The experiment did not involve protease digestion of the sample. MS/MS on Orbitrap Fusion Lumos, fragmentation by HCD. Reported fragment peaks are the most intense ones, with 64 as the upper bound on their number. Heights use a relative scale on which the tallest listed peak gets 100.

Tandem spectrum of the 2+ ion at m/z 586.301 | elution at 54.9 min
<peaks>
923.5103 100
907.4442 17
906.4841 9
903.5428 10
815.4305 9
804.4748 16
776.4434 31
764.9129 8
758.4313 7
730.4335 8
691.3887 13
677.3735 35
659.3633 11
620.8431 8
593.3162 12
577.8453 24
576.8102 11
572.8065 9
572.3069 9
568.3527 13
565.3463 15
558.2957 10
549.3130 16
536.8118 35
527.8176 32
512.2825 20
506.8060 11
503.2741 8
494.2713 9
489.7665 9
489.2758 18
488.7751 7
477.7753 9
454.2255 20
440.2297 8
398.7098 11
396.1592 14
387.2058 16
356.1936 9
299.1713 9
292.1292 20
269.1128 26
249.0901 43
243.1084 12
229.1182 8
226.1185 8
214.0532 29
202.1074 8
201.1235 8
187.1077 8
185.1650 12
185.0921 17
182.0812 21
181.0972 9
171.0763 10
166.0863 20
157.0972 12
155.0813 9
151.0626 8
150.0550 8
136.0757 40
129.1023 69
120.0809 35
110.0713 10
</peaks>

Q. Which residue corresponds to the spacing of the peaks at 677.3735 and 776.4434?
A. Gap 99.0699: valine (V), residue mass 99.0684.

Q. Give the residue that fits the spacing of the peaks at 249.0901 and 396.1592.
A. Delta = 147.0691; match: phenylalanine (F) (residue mass 147.0684).

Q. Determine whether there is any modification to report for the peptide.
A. Yes, it carries oxidation on M2.

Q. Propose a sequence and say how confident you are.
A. TM[+15.9949]FVQRQVF
Est. probability: 99%

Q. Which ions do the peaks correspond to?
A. y1 = 166.0863 | y4 = 549.3130 | y5 = 677.3735 | y6 = 776.4434 | y7 = 923.5103 | b2 = 249.0901 | b3 = 396.1592 | b7 = 907.4442 | b7 2+ = 454.2255 | y7-NH3 = 906.4841 | b2-CH4SO = 185.0921 | immonium F = 120.0809

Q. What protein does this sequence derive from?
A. X-ray repair cross-complementing protein 5 (XRCC5, P13010), residues 39 to 47.

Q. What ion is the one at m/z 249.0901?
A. That peak, m/z 249.0901, is b2: the first 2 residues (TM), charge 1+.

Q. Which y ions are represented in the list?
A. y1, y4, y5, y6 and y7.

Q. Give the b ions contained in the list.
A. b2, b3 and b7.